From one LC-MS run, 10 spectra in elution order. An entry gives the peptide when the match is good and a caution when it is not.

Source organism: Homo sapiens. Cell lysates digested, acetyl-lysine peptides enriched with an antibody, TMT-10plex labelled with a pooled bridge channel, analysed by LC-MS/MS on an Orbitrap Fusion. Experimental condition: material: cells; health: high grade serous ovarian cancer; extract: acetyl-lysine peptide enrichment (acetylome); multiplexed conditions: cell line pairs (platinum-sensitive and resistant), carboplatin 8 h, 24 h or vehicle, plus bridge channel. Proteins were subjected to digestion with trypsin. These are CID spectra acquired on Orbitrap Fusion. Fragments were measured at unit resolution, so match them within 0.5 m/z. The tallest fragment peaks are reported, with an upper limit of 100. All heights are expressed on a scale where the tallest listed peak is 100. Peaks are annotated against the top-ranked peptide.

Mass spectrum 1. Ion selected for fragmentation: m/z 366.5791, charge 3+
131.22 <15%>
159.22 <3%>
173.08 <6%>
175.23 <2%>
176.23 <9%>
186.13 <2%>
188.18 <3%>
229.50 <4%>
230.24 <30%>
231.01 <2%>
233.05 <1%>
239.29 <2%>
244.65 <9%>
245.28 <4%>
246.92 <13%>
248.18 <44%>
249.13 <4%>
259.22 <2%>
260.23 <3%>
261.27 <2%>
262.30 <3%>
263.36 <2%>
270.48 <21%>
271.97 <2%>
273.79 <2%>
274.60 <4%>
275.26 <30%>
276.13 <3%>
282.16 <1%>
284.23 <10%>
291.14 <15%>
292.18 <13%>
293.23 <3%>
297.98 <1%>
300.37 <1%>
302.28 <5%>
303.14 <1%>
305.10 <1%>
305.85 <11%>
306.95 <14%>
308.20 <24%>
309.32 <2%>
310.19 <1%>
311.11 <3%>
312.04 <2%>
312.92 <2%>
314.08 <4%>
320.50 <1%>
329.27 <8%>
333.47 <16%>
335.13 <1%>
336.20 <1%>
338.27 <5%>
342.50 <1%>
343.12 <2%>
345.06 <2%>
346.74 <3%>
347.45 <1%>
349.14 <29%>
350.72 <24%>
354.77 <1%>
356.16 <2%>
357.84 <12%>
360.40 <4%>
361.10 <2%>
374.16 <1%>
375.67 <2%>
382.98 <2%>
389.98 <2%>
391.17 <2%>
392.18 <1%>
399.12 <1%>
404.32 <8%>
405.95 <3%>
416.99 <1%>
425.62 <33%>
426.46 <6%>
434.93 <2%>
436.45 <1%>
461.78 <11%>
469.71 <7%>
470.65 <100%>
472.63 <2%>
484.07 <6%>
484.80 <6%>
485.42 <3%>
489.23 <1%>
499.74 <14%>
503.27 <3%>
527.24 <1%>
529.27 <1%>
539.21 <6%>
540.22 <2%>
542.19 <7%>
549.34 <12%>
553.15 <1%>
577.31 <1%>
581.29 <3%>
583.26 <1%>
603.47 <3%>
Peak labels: none made
Peptide: no confident match

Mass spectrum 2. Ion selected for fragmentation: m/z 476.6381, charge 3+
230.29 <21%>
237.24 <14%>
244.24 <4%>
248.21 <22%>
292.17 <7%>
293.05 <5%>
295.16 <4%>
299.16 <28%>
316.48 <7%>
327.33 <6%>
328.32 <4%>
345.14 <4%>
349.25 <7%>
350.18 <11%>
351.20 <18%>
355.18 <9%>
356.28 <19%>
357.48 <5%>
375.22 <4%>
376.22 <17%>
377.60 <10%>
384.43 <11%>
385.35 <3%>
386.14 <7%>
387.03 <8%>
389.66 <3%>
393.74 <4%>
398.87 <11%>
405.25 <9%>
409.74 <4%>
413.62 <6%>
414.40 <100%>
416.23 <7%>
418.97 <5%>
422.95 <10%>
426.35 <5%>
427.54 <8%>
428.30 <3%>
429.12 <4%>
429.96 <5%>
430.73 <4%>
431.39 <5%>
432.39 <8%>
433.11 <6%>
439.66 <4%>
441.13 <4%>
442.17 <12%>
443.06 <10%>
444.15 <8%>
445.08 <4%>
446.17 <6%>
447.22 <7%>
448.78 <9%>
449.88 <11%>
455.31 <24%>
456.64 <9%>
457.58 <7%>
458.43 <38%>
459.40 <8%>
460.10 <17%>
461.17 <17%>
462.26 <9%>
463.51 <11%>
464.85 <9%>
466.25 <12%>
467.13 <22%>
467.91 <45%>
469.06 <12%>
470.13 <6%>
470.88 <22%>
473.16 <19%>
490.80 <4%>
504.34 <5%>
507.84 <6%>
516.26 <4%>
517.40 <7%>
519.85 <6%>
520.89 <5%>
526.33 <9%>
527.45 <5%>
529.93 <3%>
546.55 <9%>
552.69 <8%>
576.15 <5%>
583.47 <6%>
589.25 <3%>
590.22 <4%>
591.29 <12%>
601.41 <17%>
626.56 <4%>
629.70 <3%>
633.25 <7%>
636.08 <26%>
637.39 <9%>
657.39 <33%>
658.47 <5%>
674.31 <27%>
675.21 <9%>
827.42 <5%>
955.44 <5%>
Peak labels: none made
Peptide: no reliable match

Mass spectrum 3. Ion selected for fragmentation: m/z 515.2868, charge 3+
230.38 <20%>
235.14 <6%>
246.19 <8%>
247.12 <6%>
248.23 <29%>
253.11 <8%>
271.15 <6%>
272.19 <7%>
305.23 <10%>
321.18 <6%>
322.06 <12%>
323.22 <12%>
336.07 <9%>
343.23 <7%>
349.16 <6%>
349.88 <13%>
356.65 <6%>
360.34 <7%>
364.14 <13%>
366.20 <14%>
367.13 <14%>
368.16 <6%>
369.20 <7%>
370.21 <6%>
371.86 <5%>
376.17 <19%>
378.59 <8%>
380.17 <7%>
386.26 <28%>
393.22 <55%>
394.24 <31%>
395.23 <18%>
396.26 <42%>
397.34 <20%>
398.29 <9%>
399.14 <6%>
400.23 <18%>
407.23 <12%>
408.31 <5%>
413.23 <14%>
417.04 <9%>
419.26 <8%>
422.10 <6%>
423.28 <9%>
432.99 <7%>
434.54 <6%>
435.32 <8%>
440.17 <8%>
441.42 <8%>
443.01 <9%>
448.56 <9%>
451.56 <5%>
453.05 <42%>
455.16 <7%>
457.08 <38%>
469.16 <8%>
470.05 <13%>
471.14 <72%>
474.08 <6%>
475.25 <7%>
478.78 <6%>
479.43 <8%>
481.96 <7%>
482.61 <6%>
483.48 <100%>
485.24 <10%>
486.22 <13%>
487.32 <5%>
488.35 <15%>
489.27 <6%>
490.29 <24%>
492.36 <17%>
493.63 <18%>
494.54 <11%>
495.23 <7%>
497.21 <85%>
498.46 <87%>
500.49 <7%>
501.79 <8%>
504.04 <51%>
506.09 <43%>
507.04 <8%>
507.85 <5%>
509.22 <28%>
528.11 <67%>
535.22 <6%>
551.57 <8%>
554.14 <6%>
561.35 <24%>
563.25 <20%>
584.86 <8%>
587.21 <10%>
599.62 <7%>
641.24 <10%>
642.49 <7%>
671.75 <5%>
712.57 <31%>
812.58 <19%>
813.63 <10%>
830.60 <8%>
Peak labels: none made
Peptide: unknown

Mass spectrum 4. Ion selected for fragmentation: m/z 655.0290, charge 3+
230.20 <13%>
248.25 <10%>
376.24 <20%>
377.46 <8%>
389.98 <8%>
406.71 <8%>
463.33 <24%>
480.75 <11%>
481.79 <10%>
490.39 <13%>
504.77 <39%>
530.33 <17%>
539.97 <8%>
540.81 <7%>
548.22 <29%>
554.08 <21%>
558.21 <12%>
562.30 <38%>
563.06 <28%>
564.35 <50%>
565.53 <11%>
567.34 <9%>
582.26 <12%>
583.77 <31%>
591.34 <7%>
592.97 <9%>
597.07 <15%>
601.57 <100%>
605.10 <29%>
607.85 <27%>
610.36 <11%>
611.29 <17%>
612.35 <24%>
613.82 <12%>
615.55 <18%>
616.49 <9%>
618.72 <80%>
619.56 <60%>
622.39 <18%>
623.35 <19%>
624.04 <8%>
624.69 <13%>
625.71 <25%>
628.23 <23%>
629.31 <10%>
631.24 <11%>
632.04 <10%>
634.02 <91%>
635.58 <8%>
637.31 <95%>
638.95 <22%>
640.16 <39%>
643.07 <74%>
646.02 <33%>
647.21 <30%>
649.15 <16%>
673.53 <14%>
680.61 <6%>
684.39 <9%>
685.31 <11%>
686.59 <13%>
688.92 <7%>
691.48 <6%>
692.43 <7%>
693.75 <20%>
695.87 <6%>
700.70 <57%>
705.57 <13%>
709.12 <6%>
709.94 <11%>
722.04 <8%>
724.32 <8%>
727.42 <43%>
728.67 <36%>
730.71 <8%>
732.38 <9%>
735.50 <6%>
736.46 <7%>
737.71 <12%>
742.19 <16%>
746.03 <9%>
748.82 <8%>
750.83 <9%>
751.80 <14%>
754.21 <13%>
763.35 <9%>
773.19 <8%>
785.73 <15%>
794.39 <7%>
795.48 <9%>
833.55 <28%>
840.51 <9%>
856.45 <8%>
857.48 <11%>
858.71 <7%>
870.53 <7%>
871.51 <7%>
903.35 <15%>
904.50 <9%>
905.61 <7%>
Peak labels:
- y1, 376.24
- y2, 463.33
- y3, 564.35
- y4, 727.42
- y5, 840.51
- b6++, 480.75
- b7++, 562.30
- b8++, 618.72
- b9++, 700.70
- b10++, 750.83
- b11++, 794.39
- b9-H2O++, 691.48
- y3 M+1, 565.53
Peptide: (tmt)-REMVSQYLYTSK(tmt)
Assignment confidence: favoured, 80%

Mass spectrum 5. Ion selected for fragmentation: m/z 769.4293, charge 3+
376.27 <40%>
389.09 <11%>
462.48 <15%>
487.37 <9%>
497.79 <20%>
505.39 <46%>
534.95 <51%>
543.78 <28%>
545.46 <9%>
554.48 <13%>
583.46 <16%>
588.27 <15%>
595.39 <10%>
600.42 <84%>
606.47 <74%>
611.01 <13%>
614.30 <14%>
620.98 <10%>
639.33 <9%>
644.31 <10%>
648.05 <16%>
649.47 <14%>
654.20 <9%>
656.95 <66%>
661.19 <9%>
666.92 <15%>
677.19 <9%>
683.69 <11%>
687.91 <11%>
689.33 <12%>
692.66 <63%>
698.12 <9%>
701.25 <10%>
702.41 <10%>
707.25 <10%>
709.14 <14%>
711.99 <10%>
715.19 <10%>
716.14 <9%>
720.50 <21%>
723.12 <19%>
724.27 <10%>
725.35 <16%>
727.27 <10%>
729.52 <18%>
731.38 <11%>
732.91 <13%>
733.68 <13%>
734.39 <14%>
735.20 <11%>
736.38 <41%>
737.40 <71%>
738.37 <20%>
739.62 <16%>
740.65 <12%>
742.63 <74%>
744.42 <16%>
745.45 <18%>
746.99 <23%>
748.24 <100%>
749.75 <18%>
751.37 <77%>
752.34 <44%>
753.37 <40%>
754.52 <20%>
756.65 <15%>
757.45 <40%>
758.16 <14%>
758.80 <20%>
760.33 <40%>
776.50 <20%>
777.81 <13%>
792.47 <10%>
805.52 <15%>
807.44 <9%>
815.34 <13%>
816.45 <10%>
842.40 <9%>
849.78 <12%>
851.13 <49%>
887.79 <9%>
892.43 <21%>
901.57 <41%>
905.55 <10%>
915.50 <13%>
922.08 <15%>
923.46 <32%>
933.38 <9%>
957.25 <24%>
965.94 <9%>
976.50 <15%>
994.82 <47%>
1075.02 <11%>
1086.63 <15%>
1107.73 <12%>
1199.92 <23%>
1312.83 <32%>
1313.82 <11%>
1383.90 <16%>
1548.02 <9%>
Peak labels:
- y1, 376.27
- y5, 792.47
- y6, 923.46
- y7, 994.82
- y8, 1107.73
- y8++, 554.48
- y11++, 689.33
- b8, 1199.92
- b8++, 600.42
- b9, 1312.83
- b9++, 656.95
- b10, 1383.90
- b10++, 692.66
- b11++, 758.16
- b14++, 915.50
- y15++ or b15++, 965.94
- b9 M+1, 1313.82
Peptide: (tmt)-FYMMQGIVIAMTTITK(tmt)
Assignment confidence: probable, 85%
Backbone bonds with an ion: 7 of 15; Protein's organism: Homo sapiens; Order not fixed by the main ion series: F1-Q5, G6-V8, T12-I14

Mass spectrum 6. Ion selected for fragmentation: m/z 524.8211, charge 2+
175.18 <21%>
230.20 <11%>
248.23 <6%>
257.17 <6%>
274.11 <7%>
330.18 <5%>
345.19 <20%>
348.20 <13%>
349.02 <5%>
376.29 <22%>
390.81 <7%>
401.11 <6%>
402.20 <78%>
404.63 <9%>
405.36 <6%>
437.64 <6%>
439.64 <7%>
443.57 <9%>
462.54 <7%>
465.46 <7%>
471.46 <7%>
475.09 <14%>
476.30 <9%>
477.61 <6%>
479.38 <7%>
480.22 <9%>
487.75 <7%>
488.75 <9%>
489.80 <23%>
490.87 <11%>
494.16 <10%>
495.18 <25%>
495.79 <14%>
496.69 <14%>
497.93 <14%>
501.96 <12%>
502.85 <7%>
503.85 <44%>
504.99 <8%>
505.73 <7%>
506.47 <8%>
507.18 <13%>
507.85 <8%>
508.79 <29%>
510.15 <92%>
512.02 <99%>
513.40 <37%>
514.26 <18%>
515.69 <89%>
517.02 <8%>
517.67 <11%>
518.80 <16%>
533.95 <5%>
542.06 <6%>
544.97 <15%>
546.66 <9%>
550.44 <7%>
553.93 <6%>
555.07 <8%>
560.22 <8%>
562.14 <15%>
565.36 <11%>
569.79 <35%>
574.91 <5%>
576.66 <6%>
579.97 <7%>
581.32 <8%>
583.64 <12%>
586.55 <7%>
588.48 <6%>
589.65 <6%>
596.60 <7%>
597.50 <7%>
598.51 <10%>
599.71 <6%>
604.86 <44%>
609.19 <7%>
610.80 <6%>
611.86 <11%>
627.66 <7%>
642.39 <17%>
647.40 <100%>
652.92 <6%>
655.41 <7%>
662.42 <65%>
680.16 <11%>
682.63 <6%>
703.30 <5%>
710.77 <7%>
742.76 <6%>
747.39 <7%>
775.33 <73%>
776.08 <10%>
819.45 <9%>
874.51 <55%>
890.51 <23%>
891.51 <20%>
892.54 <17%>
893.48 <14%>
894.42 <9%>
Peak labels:
- y1, 175.18
- y2, 274.11
- y5, 647.40
- b2, 402.20
- b4, 662.42
- b5, 775.33
- b6, 874.51
- y2-NH3, 257.17
- p-H2O++, 515.69
Peptide: (tmt)-GDIFLVR
Assignment confidence: uncertain, 40%

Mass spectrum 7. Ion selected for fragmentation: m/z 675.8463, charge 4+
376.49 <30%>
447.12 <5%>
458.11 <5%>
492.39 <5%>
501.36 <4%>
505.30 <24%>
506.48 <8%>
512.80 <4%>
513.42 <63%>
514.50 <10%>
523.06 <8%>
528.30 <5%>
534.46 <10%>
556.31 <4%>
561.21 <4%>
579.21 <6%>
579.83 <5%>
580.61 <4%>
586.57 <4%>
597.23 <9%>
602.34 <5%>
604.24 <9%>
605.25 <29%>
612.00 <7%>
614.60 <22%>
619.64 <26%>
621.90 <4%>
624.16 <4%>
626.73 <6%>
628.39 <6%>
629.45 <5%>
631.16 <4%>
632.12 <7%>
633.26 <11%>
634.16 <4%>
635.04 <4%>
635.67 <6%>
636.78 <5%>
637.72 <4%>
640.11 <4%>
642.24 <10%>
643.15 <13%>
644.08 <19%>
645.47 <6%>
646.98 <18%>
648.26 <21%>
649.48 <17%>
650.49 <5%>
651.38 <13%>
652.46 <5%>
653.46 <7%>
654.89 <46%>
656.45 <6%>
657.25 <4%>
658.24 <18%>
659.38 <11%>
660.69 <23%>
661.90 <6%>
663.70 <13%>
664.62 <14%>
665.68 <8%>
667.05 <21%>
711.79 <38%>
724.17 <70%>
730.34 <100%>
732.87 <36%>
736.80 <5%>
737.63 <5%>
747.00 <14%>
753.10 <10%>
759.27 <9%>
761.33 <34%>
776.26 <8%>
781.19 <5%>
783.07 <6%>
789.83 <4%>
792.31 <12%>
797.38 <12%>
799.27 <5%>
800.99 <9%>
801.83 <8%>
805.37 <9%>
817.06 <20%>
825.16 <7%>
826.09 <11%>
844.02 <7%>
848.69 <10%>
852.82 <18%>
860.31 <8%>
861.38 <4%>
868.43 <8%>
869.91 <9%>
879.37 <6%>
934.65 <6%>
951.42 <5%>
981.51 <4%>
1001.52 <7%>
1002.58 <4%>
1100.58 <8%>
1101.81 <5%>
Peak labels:
- y4, 513.42
- y5, 628.39
- y6, 759.27
- y12++, 732.87
- y13++, 800.99
- b2, 492.39
- b5, 797.38
- b7, 1001.52
- b8, 1100.58
- b9++, 619.64
- b11++, 753.10
- b12++, 817.06
- b13++, 852.82
- b14+++, 614.60
- b15+++, 648.26
- b17+++, 730.34
- b19+++, 805.37
- y4 M+1, 514.50
- b7 M+1, 1002.58
Peptide: (tmt)-FDASFFGVHPK(ac)QAHTMDPQLR
Assignment confidence: favoured, 70%

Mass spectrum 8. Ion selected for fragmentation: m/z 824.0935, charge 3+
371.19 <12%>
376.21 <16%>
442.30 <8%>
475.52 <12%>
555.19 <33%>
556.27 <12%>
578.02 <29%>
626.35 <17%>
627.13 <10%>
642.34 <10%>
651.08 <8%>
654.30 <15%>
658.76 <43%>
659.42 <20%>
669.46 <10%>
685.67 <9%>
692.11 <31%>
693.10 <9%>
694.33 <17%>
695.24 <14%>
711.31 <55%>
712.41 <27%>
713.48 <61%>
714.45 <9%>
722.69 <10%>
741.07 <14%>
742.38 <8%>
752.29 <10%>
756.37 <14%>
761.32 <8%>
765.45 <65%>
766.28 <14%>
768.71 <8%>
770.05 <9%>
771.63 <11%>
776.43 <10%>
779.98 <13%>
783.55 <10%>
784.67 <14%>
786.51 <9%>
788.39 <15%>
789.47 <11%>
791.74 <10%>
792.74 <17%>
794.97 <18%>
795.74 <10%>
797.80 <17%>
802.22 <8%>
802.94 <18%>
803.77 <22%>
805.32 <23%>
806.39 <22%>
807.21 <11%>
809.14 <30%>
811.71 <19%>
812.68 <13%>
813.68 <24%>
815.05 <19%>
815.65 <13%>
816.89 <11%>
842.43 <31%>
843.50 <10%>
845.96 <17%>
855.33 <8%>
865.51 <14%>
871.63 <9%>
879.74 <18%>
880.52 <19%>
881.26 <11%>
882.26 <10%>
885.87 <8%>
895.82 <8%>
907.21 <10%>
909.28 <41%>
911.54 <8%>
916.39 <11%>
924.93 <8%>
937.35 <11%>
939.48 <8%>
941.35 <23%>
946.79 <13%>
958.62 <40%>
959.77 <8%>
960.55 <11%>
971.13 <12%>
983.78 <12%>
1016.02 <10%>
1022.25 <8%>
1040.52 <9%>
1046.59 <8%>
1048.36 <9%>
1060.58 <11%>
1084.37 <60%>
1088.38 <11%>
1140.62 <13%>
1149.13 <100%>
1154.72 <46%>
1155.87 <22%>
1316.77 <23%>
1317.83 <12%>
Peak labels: none made
Peptide: not identified

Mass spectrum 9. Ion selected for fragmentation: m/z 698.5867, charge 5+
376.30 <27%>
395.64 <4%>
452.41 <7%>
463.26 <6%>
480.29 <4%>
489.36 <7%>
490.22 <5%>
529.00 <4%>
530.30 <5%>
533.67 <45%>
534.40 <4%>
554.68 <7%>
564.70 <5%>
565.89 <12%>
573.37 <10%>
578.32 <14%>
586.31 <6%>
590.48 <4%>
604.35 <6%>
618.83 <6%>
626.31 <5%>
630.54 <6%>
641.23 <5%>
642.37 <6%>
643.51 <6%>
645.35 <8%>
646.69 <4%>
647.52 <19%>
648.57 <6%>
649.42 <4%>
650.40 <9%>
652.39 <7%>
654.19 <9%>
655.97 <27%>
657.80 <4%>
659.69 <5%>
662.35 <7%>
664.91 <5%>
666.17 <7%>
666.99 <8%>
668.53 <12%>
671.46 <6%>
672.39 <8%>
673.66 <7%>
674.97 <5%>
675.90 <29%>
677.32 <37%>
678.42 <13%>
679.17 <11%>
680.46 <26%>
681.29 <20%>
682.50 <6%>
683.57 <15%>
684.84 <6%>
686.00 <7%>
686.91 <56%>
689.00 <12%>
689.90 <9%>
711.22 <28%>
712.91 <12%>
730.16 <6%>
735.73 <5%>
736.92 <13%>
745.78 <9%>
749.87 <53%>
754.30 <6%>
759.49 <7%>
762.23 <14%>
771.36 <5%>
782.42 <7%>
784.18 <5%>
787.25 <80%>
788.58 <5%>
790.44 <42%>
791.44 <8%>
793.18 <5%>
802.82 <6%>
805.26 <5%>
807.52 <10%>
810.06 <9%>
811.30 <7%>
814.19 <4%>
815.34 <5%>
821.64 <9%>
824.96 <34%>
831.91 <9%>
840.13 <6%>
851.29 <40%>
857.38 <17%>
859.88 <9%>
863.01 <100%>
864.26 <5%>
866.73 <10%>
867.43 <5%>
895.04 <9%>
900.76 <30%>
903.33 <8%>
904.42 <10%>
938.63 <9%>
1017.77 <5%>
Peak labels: none made
Peptide: unassigned

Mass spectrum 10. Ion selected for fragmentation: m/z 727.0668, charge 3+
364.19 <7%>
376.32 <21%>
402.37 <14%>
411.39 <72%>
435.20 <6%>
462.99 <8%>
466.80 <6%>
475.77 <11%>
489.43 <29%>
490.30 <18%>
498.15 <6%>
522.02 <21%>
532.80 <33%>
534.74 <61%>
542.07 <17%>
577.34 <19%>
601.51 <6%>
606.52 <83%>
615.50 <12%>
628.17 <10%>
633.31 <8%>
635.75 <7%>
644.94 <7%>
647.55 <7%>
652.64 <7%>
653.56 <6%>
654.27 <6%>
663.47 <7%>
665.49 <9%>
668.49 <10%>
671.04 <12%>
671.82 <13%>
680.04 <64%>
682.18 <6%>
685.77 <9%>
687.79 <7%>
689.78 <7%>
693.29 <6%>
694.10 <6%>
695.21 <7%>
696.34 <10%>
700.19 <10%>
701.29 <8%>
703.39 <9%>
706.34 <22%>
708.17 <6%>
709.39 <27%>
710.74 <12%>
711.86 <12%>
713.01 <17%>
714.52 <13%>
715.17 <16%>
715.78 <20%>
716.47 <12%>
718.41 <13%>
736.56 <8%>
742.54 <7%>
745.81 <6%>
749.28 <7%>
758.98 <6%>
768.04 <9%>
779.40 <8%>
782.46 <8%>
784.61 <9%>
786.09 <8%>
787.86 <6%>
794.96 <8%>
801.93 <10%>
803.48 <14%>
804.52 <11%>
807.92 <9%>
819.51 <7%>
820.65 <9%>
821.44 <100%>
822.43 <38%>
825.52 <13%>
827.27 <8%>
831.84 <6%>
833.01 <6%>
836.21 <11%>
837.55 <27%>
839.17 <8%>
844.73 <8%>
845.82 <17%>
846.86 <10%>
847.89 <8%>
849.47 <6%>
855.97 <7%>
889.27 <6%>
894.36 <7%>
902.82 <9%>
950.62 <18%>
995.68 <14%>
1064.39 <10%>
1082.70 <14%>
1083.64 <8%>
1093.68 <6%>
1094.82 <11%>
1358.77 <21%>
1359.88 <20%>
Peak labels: none made
Peptide: unknown